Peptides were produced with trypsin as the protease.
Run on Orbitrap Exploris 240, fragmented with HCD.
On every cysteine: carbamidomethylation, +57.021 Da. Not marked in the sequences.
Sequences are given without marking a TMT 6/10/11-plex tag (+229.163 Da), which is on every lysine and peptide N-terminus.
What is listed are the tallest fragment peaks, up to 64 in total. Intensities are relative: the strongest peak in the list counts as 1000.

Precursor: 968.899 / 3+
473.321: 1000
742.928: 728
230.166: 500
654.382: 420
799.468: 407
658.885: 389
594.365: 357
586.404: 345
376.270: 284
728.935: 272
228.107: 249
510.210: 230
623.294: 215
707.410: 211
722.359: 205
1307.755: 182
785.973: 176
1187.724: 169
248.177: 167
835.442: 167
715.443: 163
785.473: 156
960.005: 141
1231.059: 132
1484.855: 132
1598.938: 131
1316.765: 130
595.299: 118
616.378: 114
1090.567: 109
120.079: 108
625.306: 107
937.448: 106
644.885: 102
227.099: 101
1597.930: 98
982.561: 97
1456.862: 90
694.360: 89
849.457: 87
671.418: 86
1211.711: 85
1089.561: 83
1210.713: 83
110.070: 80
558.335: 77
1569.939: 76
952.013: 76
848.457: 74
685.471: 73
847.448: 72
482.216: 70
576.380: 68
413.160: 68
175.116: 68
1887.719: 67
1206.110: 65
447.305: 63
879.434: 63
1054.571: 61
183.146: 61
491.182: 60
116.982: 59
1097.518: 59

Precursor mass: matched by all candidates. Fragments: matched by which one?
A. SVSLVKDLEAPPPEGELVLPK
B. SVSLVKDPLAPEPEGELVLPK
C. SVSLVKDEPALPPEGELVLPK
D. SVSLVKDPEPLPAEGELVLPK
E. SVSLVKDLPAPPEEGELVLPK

C
Tally of matched b and y ions: 13 for A, 9 for B, 18 for C, 9 for D and 8 for E.

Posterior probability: 99%
Ion assignments:
m/z 227.099: internal-EP
m/z 230.166: whole tag
m/z 376.270: y1+
m/z 413.160: internal-DEPA
m/z 473.321: y2+
m/z 510.210: internal-PPEGE
m/z 586.404: y3+
m/z 594.365: b7++
m/z 616.378: b4+
m/z 623.294: internal-PPEGEL
m/z 625.306: internal-PEGELV
m/z 654.382: y10++
m/z 658.885: b8++
m/z 685.471: y4+
m/z 707.410: b9++
m/z 715.443: b5+
m/z 742.928: b10++
m/z 799.468: b11++
m/z 1187.724: b7+
m/z 1210.713: y9+
m/z 1211.711: y9+ iso1
m/z 1307.755: y10+
m/z 1316.765: b8+
m/z 1456.862: a10+
m/z 1484.855: b10+
m/z 1569.939: a11+
m/z 1597.930: b11+
m/z 1598.938: b11+ iso1